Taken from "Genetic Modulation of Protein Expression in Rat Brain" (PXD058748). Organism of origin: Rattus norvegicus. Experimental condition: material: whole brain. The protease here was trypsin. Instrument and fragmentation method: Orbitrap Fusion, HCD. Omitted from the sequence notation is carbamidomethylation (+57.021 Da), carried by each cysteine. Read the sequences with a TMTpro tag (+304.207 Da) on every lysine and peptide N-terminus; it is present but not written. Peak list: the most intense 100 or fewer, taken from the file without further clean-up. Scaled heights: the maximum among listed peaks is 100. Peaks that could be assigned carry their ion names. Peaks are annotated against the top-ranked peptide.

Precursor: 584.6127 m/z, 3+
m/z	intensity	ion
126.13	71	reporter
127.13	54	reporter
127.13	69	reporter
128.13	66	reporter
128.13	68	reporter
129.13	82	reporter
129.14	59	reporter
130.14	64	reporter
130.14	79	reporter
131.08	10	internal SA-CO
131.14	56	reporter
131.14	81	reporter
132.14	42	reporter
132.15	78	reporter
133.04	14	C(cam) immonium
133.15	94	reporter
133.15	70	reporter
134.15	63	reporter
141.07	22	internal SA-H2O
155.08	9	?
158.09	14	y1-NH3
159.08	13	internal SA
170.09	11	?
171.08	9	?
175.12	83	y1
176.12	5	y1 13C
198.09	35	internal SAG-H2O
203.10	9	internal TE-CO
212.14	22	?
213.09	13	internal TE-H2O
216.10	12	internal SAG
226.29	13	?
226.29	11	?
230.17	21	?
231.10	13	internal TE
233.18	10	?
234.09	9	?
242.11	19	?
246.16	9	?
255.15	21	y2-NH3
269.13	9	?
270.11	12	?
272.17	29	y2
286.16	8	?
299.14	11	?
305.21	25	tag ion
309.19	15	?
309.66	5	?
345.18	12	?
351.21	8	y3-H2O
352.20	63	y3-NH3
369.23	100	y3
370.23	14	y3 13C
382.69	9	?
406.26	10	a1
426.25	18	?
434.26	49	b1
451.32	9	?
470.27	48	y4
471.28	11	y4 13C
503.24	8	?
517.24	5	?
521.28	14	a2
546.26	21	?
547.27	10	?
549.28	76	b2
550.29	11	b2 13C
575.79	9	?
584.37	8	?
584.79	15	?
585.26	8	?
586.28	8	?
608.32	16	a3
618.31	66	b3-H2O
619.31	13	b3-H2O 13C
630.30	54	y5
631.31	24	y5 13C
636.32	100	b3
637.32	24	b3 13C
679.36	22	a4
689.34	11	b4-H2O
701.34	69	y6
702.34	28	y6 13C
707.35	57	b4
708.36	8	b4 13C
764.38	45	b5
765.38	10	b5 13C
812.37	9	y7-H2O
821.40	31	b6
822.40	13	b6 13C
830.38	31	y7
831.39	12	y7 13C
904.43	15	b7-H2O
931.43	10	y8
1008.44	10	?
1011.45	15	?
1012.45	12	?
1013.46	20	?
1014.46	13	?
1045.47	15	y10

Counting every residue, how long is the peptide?
Length: 14 residues.

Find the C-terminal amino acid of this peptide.
Arginine, i.e. R.

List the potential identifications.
{"EDSAGGTEACTPPR": 0.99}